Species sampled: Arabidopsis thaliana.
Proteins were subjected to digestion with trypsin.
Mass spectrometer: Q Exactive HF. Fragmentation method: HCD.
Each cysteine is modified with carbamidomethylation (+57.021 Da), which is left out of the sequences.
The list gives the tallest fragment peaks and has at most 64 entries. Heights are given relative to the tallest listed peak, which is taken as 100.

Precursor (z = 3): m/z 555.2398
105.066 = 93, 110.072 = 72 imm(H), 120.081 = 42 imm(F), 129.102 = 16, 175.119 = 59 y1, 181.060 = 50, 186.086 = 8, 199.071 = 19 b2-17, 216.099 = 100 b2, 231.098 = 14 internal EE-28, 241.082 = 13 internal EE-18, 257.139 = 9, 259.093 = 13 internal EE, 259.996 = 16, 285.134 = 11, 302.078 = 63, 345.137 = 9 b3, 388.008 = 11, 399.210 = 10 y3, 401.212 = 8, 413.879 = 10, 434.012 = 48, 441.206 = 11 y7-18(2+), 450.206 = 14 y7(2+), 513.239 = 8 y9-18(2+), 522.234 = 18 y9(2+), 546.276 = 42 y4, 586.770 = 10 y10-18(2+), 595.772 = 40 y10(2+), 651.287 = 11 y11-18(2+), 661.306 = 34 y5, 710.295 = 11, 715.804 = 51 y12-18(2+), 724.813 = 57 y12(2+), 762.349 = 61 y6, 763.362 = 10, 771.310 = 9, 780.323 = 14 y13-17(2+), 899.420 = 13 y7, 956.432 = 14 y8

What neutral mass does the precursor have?
It comes to 1662.698 Da, via (m/z − 1.00728) × 3.

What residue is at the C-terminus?
R, that is, arginine.

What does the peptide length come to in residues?
Its length is 14 residues.

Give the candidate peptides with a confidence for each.
SQEEFSGHTDFSHR (firm)

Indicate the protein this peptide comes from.
(thale cress) hypothetical protein (AT9943_LOCUS19050, A0A7G2F7D7), residues 948 to 961 (shared; other genes: 4).

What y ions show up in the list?
y1, y3, y4, y5, y6, y7, y8, y9, y10 and y12.

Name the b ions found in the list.
b2 and b3.